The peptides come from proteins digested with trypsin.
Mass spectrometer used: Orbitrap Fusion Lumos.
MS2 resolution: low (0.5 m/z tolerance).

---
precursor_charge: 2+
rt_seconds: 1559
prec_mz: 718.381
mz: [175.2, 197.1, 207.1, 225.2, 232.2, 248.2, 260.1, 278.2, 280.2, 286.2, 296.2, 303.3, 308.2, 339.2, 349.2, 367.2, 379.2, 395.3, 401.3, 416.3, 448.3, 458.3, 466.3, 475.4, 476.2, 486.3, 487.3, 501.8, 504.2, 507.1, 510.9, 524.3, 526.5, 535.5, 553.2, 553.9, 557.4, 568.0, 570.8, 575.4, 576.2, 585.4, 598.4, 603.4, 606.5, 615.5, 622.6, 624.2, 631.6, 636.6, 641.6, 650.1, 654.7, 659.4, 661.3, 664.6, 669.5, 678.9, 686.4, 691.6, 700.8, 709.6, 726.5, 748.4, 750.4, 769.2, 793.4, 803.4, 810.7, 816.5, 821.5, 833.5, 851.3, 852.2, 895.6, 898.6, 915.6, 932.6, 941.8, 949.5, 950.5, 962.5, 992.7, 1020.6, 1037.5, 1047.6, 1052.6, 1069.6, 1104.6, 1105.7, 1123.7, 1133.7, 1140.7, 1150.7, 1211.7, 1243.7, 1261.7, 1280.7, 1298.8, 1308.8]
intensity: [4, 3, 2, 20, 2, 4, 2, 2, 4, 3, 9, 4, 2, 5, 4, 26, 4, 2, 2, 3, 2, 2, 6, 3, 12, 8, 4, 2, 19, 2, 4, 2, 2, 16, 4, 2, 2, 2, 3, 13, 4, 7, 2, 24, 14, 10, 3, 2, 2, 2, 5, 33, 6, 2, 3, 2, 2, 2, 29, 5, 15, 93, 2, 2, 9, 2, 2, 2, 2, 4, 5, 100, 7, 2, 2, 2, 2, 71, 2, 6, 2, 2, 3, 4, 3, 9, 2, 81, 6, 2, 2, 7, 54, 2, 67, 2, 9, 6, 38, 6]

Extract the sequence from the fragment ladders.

Given a precursor m/z of 718.381 and a charge of 2+, the neutral mass equals 1434.747 Da.

In the y series, reading runs from the C-terminus and begins at water plus a proton (19.018):
y1 175.2: +156.2 = R
y2 303.3: +128.1 = K/Q
y3 416.3: +113.0 = L/I
y5 615.5: +199.2 = a mass that would fit A + K/Q
y6 686.4: +70.9 = A
y7 833.5: +147.1 = F
y8 932.6: +99.1 = V
y9 1069.6: +137.0 = H
y10 1140.7: +71.1 = A
y11 1211.7: +71.0 = A
y12 1298.8: +87.1 = S
Difference between MH+ and the last y ion: 137.0 = H

From the N-terminus, the b series, with one proton (1.007) as its origin:
b2 225.2: +224.2 = a mass that would fit H + S
b3 296.2: +71.0 = A
b4 367.2: +71.0 = A
b5 504.2: +137.0 = H
b6 603.4: +99.2 = V
b7 750.4: +147.0 = F
b8 821.5: +71.1 = A
b9 949.5: +128.0 = K/Q
b10 1020.6: +71.1 = A
b11 1133.7: +113.1 = L/I
b12 1261.7: +128.0 = K/Q
Step from the last b ion to MH+ less water: 156.0 = R

Match = HSAAHVFAQALQR, mass (calc.) = 1434.748 Da. The masses do not tell L from I or K from Q, so that choice is not read from the ladders.

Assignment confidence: secure, 99%
Ions assigned:
175.2  y1+
303.3  y2+
416.3  y3+
615.5  y5+
686.4  y6+
833.5  y7+
932.6  y8+
1069.6  y9+
535.5  y9++
1140.7  y10+
570.8  y10++
1211.7  y11+
606.5  y11++
1298.8  y12+
650.1  y12++
225.2  b2+
296.2  b3+
367.2  b4+
504.2  b5+
603.4  b6+
750.4  b7+
821.5  b8+
949.5  b9+
1020.6  b10+
1133.7  b11+
1261.7  b12+
286.2  y2-NH3+
598.4  y5-NH3+
816.5  y7-NH3+
915.6  y8-NH3+
1052.6  y9-NH3+
1123.7  y10-NH3+
1280.7  y12-H2O+
278.2  b3-H2O+
349.2  b4-H2O+
486.3  b5-H2O+
585.4  b6-H2O+
803.4  b8-H2O+
1243.7  b12-H2O+
197.1  a2+
339.2  a4+
476.2  a5+
575.4  a6+
709.6  prec-H2O++
950.5  b9+ isotope